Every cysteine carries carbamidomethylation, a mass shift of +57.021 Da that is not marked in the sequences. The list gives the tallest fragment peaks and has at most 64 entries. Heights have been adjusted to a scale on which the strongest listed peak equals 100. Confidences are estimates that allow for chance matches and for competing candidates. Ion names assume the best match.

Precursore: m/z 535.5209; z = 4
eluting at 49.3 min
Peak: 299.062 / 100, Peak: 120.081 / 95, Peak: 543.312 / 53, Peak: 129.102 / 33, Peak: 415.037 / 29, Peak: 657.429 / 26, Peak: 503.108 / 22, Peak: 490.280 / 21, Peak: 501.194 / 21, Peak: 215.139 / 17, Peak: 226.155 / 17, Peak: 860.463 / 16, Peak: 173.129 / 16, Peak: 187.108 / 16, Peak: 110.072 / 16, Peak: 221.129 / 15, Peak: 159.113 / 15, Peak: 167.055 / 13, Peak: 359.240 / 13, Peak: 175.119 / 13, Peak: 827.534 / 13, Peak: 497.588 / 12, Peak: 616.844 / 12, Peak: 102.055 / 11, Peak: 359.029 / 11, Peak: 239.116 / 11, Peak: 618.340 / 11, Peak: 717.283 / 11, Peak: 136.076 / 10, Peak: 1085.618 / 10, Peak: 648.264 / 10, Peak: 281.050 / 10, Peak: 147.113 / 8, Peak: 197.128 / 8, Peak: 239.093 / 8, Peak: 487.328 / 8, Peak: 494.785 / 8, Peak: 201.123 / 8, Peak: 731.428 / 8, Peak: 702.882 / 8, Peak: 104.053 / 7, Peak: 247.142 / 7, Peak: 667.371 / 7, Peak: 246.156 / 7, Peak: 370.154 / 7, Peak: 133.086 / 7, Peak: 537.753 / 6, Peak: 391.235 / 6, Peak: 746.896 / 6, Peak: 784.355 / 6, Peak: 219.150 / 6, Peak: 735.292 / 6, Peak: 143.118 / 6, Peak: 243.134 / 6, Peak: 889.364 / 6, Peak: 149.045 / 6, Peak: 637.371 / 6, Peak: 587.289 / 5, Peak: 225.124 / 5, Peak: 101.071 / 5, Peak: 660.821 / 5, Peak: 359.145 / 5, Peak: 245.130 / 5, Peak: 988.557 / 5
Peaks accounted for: y1 = 175.119, y2 = 246.156, y3 = 359.240, y4 = 490.280, y5 = 618.340, y6 = 731.428, y7 = 860.463, y8 = 988.557, y8++ = 494.785, y9 = 1085.618, y9++ = 543.312, y10++ = 616.844, y11++ = 667.371, y12++ = 702.882, b2 = 239.116, b3 = 370.154, b4 = 501.194, b5 = 648.264, b6 = 735.292, b6-H2O = 717.283, b6-H2O++ = 359.145, b8-H2O = 889.364, internal-EI-CO = 215.139, internal-EI-H2O = 225.124, internal-PK = 226.155, internal-EI = 243.134, internal-FP = 245.130, immonium Q = 101.071, immonium E = 102.055, immonium M = 104.053, immonium H = 110.072, immonium F = 120.081
Possible sequences:
  HTMMFSATFPKEIQMLAR | confident
Calculated monoisotopic mass: 2138.0475 Da
Mass error: +3.3 ppm
Explained intensity: 50%
Backbone bonds with an ion: 16 of 17
Observed mass: 2138.054 Da
Order taken from the database: H1-T2

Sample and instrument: Sample source (organism): Homo sapiens. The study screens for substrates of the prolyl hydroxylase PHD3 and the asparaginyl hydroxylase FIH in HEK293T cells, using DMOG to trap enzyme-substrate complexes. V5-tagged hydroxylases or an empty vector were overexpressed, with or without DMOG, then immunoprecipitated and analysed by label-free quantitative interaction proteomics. Recorded for this sample: strain: HEK293T; medium: DMEM with 10% fetal calf serum and 2 mM glutamine; method: Q Exactive, HCD, label-free. Proteins were digested with trypsin. Fragment ions were generated by HCD.